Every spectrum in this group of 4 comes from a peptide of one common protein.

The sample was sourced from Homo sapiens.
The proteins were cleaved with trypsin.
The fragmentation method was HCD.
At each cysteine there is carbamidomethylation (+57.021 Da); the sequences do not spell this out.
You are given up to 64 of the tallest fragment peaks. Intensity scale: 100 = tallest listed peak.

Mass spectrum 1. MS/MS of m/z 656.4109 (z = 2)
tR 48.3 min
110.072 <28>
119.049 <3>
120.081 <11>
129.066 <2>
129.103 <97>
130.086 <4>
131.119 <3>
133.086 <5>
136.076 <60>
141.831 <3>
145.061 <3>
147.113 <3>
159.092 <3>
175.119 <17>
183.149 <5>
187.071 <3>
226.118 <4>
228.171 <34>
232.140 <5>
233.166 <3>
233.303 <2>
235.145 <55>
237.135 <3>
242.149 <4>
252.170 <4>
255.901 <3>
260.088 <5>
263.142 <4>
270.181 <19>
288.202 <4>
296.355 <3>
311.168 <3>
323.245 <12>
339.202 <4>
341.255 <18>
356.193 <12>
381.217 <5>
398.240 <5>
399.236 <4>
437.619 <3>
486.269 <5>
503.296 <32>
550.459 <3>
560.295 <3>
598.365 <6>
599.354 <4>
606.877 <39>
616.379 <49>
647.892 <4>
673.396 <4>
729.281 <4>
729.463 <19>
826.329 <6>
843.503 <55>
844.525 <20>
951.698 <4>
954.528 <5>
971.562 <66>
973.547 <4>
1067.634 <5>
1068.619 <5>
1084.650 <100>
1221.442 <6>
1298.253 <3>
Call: VKLQNILSQLR (99%)
Peak identities:
175.119  y1
228.171  b2
242.149  int(LQ)
288.202  y2
323.245  b3-H2O
341.255  b3
356.193  int(LQN)
399.236  y3-NH3
486.269  y4-NH3
503.296  y4
598.365  y5-H2O
599.354  y5-NH3
606.877  y10^2
616.379  y5
647.892  prec-NH3^2
729.463  y6
843.503  y7
971.562  y8
1084.650  y9

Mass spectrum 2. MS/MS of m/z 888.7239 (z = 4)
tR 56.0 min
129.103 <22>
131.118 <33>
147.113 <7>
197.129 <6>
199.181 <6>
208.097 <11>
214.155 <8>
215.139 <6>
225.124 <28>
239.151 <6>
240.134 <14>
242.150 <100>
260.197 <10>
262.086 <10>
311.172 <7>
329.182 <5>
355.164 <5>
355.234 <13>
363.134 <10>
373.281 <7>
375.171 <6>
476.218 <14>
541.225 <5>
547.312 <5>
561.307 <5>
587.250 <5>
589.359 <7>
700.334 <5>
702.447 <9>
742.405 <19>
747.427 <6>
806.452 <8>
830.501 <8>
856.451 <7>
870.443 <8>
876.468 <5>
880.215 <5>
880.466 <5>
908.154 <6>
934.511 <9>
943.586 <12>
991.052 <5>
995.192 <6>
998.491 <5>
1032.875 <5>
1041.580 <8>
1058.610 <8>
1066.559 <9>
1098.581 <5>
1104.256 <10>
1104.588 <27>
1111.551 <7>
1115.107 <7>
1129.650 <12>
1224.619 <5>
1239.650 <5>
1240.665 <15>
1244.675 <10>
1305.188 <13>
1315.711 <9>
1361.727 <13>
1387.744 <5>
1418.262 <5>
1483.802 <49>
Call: LQLTNM(+15.99)IIEGGHFTLGAQKPAADADLQLSEILK (99%)
Peak identities:
129.103  y1-H2O
147.113  y1
197.129  int(LT-H2O)
214.155  a2
215.139  int(LT)
225.124  b2-NH3
240.134  int(PAA)
242.150  b2
260.197  y2
262.086  int(NM(+15.99))
311.172  int(LTN-H2O)
329.182  int(LTN)
355.164  int(PAAD)
355.234  b3
363.134  int(TNM(+15.99))
373.281  y3
375.171  int(NM(+15.99)I)
476.218  int(LTNM(+15.99))
541.225  int(PAADAD)
589.359  y5
700.334  b6-NH3
702.447  y6
742.405  y14^2
806.452  y15^2
830.501  y7
870.443  b25^3
908.154  y26^3
934.511  y18^2
943.586  y8
991.052  y19^2
1032.875  y29^3
1041.580  y20^2
1058.610  y9
1066.559  y30^3
1104.256  y31^3
1104.588  y31^3 M+1
1115.107  y21^2
1129.650  y10
1240.665  y24^2
1244.675  y11
1305.188  y25^2
1315.711  y12
1361.727  y26^2
1418.262  y27^2
1483.802  y14

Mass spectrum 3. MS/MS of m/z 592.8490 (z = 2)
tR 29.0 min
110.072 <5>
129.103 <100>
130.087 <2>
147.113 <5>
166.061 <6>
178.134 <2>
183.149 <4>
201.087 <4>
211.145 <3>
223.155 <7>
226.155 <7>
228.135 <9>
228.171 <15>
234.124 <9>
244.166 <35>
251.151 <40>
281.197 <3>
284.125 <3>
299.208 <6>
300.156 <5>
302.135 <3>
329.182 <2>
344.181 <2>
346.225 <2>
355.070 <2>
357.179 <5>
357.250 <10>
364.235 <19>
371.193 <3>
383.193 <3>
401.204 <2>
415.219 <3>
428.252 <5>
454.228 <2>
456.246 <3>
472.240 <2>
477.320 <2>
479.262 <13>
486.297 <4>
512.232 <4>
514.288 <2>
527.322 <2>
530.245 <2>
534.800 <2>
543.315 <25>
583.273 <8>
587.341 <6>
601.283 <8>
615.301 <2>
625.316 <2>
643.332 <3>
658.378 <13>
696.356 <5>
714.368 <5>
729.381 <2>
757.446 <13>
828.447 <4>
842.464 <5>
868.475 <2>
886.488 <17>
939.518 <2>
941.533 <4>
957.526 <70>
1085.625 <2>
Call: VKAEVATELPK (99%)
Peak identities:
129.103  y1-H2O
130.087  y1-NH3
147.113  y1
201.087  int(AE)
211.145  b2-NH3
226.155  y2-H2O
228.171  b2
244.166  y2
281.197  b3-H2O
284.125  int(ATE-H2O)
299.208  b3
300.156  int(AEV)
302.135  int(ATE)
329.182  int(KAE)
344.181  int(TEL)
357.250  y3
371.193  int(AEVA)
401.204  int(EVAT)
415.219  int(ATEL)
428.252  b4
479.262  y9^2
486.297  y4
527.322  b5
534.800  y10-NH3^2
543.315  y10^2
587.341  y5
658.378  y6
757.446  y7
828.447  b8
868.475  y8-H2O
886.488  y8
939.518  y9-H2O
941.533  b9
957.526  y9
1085.625  y10

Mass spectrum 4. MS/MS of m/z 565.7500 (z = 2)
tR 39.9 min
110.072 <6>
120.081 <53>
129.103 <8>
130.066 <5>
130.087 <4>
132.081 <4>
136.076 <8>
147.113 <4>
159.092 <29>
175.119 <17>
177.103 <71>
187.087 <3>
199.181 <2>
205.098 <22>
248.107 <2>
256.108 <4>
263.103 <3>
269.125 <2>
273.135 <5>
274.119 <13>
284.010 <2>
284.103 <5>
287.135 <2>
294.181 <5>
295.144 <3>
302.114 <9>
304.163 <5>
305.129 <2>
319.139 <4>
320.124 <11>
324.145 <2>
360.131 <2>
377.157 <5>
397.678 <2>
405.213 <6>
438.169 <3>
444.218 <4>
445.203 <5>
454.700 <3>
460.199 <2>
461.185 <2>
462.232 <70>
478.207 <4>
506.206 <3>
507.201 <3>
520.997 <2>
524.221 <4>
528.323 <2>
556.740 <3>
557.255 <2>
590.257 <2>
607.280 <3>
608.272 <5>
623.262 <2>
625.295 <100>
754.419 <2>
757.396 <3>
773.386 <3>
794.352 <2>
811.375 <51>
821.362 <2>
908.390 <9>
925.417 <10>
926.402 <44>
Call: GFN(+0.98)WYGTER (99%)
Peak identities:
120.081  imm. F
136.076  imm. Y
159.092  imm. W
175.119  y1
177.103  a2
187.087  b2-H2O
205.098  b2
263.103  int(FN(+0.98))
287.135  y2-NH3
302.114  b3-H2O
304.163  y2
320.124  b3
397.678  y6-NH3^2
405.213  y3
444.218  y4-H2O
445.203  y4-NH3
454.700  y7-H2O^2
462.232  y4
478.207  a4
506.206  b4
556.740  prec-H2O^2
607.280  y5-H2O
608.272  y5-NH3
625.295  y5
794.352  y6-NH3
811.375  y6
908.390  y7-H2O
926.402  y7

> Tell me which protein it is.
Chromodomain-helicase-DNA-binding protein 1-like (CHD1L, Q86WJ1).

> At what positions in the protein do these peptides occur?
VKAEVATELPK (262-272), VKLQNILSQLR (309-319), LQLTNMIIEGGHFTLGAQKPAADADLQLSEILK (487-519), GFNWYGTER (849-857).

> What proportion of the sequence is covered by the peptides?
Together they cover 64 out of 897 residues (7%).